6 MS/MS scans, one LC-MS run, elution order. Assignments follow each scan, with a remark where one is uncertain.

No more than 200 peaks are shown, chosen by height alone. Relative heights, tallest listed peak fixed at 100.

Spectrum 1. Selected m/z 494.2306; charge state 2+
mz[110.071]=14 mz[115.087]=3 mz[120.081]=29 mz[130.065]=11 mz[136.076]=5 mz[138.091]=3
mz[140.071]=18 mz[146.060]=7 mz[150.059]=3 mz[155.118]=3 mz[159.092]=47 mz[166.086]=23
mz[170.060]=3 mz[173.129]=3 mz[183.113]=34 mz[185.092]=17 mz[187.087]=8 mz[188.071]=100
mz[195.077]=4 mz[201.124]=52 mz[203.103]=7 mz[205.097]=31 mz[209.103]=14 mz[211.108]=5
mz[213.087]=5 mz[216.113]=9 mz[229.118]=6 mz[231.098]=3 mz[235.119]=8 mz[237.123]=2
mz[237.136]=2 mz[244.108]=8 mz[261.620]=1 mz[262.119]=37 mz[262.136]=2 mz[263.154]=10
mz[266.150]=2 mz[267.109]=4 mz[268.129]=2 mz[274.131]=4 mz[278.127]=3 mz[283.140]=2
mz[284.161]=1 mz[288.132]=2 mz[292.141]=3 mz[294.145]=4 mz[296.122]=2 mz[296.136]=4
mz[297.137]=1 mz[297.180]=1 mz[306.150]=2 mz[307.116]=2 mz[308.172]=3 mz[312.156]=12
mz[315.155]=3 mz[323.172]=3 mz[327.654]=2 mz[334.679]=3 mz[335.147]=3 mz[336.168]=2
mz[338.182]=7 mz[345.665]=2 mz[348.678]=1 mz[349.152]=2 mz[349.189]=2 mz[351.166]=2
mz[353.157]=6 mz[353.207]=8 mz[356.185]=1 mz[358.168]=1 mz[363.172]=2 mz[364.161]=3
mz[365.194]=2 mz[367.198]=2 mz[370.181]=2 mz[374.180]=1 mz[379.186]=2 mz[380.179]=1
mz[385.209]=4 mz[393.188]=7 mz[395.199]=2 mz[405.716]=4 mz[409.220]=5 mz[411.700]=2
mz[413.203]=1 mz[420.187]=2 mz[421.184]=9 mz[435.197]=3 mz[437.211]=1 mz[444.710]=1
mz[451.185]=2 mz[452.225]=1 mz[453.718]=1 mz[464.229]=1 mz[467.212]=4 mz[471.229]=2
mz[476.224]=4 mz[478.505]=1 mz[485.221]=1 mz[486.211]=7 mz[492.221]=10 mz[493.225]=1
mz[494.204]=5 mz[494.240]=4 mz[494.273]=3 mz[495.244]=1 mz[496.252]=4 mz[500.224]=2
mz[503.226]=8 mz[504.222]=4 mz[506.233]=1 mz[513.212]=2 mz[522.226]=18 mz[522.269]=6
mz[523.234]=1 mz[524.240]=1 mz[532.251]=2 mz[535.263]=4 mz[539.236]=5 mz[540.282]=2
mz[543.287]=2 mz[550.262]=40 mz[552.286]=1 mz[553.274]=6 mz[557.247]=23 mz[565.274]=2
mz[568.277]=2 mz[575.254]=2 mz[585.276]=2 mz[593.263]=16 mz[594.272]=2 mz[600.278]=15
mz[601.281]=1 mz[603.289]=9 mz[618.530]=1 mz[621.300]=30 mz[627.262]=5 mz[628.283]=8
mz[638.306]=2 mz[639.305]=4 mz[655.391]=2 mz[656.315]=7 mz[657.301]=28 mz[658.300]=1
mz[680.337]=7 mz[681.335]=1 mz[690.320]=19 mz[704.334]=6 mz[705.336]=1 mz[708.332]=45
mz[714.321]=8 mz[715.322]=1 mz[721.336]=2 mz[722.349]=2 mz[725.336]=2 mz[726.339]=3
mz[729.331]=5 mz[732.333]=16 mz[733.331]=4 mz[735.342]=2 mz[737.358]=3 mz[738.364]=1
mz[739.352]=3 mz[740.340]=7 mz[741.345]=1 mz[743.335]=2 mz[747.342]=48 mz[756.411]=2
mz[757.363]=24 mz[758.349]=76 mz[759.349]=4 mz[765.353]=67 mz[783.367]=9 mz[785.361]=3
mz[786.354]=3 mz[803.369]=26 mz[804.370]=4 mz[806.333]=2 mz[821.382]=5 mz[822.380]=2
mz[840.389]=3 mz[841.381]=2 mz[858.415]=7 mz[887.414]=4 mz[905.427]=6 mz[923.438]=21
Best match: ETTVHASGW
How sure: 0.99
Peak identities:
110.071  imm(H)
159.092  imm(W)
187.087  y1-H2O
203.103  a2
205.097  y1
213.087  b2-H2O
231.098  b2
244.108  y2-H2O
262.119  y2
278.127  int. HAS-H2O
296.136  int. HAS
297.137  int. HAS isotope
308.172  int. VHA
338.182  int. TVH
349.152  y3
353.157  int. HASG
370.181  y7-H2O 2+
379.186  y7 2+
409.220  int. TVHA
413.203  b4-H2O
420.187  y4
485.221  p-H2O 2+
539.236  y5-H2O
540.282  a5
550.262  b5-H2O
557.247  y5
568.277  b5
621.300  b6-H2O
638.306  y6-H2O
639.305  b6
656.315  y6
708.332  b7-H2O
726.339  b7
739.352  y7-H2O
757.363  y7
765.353  b8-H2O
783.367  b8
858.415  y8
Looks chimeric with: EVTGPHEAF (2+, m/z 493.73): y1 166.086, b2 229.118, y2 237.123, y4 503.226, y5 600.278, y6 657.301, y7 758.349, b8 821.382

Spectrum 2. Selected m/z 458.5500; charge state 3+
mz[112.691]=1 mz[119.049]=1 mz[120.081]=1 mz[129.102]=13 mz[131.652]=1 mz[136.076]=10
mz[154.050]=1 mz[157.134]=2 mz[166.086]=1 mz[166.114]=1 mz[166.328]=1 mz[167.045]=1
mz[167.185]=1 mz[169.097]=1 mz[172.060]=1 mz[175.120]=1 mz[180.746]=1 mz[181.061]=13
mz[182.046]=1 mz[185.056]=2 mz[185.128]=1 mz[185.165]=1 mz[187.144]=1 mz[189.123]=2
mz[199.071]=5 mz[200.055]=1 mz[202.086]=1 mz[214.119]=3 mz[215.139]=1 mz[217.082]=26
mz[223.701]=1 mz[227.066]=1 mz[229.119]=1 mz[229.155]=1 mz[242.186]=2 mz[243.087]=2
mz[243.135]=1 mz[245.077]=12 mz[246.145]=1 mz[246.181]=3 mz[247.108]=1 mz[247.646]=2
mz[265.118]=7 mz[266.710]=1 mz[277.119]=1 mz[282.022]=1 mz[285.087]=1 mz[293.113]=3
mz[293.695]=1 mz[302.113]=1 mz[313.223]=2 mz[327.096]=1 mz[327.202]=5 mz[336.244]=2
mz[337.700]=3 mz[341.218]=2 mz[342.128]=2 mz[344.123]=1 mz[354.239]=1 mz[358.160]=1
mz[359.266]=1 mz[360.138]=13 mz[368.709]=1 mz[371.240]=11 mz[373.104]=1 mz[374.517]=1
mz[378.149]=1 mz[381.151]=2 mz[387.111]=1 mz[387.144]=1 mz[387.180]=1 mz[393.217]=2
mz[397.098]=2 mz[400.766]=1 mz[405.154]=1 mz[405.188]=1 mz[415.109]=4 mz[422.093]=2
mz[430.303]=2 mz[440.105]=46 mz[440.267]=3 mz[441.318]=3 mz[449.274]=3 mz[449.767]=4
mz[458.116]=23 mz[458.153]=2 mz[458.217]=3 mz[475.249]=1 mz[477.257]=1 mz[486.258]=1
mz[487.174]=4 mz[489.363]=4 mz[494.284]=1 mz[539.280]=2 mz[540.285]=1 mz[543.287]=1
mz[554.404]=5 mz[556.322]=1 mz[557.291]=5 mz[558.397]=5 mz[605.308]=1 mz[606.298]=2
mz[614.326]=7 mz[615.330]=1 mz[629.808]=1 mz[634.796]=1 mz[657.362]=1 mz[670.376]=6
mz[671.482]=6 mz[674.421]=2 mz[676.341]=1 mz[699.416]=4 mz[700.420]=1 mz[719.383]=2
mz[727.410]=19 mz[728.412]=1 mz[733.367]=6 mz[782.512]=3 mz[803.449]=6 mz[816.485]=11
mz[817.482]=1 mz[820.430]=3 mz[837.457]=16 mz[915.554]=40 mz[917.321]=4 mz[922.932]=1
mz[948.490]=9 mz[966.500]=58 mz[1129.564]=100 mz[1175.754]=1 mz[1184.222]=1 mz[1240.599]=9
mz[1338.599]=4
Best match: DEYETLERRY
How sure: 0.99
Peak identities:
136.076  imm(Y)
187.144  int. TL-CO
215.139  int. TL
217.082  a2
227.066  b2-H2O
243.135  int. LE
245.077  b2
247.646  y3 2+
265.118  int. EY-CO
293.113  int. EY
368.709  y5 2+
477.257  y3-NH3
494.284  y3
606.298  y4-NH3
629.808  y9 2+
719.383  y5-NH3
820.430  y6-NH3
837.457  y6
948.490  y7-H2O
966.500  y7
1129.564  y8
1240.599  y9-H2O
Looks chimeric with: DELKALKV (2+, m/z 458.28): y2 246.181, b3 358.160, y3 359.266, y4 430.303, b4 486.258, b5 557.291, y5 558.397, b6 670.376, y6 671.482

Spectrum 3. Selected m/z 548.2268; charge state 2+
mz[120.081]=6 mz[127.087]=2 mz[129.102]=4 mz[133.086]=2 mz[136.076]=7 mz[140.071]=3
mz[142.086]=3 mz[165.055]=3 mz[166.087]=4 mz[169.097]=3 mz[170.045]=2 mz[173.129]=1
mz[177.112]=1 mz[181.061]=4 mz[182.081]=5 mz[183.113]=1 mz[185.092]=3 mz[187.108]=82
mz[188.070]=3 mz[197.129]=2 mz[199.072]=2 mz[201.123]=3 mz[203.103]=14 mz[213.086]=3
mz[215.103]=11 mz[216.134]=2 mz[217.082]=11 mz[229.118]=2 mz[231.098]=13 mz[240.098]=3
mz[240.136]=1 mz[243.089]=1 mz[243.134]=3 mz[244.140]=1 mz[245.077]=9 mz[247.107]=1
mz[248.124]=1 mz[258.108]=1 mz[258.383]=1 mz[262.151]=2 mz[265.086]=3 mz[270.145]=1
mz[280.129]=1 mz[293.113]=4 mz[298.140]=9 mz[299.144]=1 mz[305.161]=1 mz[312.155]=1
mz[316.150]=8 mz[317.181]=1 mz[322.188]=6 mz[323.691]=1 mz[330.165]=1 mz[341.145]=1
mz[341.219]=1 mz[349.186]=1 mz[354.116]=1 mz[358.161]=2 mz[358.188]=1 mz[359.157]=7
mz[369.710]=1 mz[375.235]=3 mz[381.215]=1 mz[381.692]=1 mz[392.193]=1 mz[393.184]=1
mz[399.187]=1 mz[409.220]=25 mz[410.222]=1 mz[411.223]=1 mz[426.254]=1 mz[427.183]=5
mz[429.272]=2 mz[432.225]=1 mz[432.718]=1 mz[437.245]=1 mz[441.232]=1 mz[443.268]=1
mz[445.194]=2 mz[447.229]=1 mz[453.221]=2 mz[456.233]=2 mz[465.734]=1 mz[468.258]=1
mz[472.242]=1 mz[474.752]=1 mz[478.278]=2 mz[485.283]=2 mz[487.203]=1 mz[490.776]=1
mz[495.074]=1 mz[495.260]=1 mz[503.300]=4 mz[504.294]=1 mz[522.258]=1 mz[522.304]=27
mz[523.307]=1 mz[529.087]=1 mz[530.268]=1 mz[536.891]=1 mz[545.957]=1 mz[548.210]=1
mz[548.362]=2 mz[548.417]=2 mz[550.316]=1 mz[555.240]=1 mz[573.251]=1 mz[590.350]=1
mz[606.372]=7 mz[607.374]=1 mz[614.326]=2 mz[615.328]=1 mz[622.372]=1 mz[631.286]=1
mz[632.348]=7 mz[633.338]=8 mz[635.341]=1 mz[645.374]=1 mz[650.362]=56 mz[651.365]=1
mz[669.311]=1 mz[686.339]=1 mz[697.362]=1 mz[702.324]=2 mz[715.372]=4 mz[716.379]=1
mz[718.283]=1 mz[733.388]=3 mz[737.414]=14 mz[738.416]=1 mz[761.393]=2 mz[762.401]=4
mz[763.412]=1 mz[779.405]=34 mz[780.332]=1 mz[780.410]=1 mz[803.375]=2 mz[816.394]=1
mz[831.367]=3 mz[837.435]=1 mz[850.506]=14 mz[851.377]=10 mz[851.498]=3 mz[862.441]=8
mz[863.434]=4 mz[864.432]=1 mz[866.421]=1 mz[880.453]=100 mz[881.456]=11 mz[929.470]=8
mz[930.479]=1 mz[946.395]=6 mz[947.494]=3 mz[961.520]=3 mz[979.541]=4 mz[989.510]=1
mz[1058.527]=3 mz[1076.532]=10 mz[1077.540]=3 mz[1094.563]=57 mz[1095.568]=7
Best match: DEADRMLDM
How sure: 0.60
Competing matches: DEADRMIDM (0.25)
Mass alone cannot separate the I and L versions.
Peak identities under the best match:
217.082  a2
245.077  b2
265.086  y2
718.283  b6
780.332  y6
803.375  a7
831.367  b7
851.377  y7
946.395  b8
Looks chimeric with: DVTEQISRF (2+, m/z 547.78): y1 166.087, b2 215.103, b3 316.150, y2 322.188, y3 409.220, b4 445.194, y4 522.304, b5 573.251, y5 650.362, b6 686.339, y6 779.405, y7 880.453, b8 929.470

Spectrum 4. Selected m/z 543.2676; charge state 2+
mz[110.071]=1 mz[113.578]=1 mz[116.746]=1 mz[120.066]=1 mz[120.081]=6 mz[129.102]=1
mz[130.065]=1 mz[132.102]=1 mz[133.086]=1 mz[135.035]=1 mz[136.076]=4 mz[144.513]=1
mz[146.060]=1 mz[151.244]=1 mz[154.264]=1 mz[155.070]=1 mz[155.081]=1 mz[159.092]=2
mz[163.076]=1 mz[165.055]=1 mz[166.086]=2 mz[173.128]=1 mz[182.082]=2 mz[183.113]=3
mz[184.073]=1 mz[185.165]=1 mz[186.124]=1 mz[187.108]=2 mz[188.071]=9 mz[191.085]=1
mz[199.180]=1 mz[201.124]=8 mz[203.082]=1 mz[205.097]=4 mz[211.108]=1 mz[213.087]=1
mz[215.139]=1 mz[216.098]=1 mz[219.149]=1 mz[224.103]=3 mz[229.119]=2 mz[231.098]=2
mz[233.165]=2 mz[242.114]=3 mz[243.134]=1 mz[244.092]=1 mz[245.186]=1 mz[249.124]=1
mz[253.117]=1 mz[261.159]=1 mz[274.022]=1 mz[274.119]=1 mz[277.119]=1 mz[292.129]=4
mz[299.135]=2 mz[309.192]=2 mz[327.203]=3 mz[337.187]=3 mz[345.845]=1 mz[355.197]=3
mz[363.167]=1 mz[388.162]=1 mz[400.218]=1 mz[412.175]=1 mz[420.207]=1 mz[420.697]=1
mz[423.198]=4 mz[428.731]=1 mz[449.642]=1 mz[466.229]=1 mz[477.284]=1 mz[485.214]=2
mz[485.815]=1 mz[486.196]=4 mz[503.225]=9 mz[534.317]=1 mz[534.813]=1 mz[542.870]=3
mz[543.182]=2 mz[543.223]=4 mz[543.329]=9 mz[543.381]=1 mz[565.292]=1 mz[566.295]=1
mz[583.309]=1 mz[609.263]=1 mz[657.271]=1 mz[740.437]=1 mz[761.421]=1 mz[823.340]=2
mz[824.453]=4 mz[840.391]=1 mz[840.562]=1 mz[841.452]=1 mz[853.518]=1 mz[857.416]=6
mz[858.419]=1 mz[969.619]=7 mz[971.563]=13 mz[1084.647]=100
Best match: EVPGSIPNSW
How sure: 0.90
Peak identities:
159.092  imm(W)
201.124  a2
205.097  y1
211.108  b2-H2O
229.119  b2
274.119  y2-H2O
292.129  y2
388.162  y3-H2O
485.214  y4-H2O
486.196  y4-NH3
503.225  y4
583.309  b6
840.391  y8-NH3
857.416  y8
858.419  y8 isotope

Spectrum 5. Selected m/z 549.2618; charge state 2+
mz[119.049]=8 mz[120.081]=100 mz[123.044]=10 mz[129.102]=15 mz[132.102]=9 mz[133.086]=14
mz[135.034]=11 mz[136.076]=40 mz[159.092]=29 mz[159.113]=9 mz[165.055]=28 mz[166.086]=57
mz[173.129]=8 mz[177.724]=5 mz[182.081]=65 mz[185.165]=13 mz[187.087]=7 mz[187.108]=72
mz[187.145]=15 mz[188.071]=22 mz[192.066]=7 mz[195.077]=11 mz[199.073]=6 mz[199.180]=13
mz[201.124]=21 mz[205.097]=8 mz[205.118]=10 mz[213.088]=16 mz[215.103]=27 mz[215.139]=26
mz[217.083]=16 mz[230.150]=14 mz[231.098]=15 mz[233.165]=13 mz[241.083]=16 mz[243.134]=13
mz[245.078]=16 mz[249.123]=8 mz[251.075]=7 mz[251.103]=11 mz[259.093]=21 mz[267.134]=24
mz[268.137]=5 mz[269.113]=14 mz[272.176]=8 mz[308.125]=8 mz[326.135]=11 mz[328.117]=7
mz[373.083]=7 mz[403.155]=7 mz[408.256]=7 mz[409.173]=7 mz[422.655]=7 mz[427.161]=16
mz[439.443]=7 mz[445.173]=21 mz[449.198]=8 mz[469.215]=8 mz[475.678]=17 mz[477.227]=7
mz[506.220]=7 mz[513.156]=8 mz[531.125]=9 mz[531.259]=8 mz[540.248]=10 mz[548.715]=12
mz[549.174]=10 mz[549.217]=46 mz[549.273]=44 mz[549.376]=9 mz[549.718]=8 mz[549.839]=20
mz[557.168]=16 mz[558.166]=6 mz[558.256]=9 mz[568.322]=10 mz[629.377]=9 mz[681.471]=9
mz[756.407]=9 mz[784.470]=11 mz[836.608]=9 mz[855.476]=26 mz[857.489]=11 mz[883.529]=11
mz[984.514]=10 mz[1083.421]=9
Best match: EEWILTGSY
How sure: 0.98
Peak identities:
136.076  imm(Y)
159.092  imm(W)
182.081  y1
231.098  a2
241.083  b2-H2O
251.103  y2-H2O
259.093  b2
269.113  y2
308.125  y3-H2O
326.135  y3
409.173  y4-H2O
427.161  b3-H2O
445.173  b3
558.256  b4

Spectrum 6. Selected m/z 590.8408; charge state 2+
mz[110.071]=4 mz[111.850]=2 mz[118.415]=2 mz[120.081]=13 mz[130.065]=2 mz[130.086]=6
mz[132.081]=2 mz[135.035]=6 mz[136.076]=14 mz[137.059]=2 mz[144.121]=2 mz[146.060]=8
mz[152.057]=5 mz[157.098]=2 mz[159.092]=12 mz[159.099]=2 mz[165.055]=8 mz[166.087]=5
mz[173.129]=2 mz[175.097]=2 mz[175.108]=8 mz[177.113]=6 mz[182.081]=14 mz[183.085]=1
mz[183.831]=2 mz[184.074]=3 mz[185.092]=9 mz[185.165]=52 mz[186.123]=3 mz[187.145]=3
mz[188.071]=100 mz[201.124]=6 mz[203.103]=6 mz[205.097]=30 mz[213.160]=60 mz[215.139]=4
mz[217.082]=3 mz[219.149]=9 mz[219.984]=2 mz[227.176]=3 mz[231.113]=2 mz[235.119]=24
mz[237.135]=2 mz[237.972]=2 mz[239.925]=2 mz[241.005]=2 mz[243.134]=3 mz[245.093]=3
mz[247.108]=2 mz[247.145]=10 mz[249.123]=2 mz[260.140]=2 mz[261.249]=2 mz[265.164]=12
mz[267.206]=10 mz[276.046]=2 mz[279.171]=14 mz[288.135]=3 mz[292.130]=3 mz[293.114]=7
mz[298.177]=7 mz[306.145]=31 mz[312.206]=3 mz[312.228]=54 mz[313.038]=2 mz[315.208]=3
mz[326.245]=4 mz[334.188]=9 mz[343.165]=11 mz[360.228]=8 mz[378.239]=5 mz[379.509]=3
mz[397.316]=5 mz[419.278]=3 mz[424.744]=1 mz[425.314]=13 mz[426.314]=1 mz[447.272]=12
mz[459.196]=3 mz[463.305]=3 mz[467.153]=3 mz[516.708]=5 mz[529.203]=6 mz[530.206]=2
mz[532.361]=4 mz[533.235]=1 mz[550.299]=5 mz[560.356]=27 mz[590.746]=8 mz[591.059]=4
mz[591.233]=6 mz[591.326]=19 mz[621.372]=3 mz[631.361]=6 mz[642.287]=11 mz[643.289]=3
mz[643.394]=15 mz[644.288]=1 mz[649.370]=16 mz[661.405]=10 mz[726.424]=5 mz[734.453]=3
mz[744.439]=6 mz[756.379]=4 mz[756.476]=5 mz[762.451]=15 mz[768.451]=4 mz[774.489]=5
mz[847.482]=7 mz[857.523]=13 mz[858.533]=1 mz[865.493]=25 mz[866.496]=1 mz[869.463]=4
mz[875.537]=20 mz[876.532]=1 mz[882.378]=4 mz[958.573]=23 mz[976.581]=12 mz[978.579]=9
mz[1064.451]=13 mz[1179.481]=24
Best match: TTIPHVLLTW
How sure: 0.99
Peak identities:
110.071  imm(H)
159.092  imm(W)
175.108  a2
185.092  b2-H2O
203.103  b2
205.097  y1
288.135  y2-H2O
298.177  b3-H2O
306.145  y2
326.245  int. VLL
334.188  int. PHV
447.272  int. IPHV
463.305  int. HVLL
550.299  b5
560.356  int. PHVLL
621.372  a6
631.361  b6-H2O
649.370  b6
661.405  int. PHVLLT
734.453  a7
744.439  b7-H2O
762.451  b7
847.482  y7-H2O
857.523  b8-H2O
858.533  b8-H2O isotope
865.493  y7
866.496  y7 isotope
875.537  b8
958.573  b9-H2O
976.581  b9
978.579  y8

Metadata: The origin of the sample is Homo sapiens. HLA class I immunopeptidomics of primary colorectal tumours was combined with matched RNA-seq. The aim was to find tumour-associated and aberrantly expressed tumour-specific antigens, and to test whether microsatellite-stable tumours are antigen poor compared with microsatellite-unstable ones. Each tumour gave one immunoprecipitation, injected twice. Experimental condition: material: primary tumor tissue (large intestine); clinical group: colorectal adenocarcinoma; extract: HLA class I peptides (W6/32 immunoprecipitation). A protease was not used on the sample before the peptides were measured. Analysis was carried out on Orbitrap Ascend.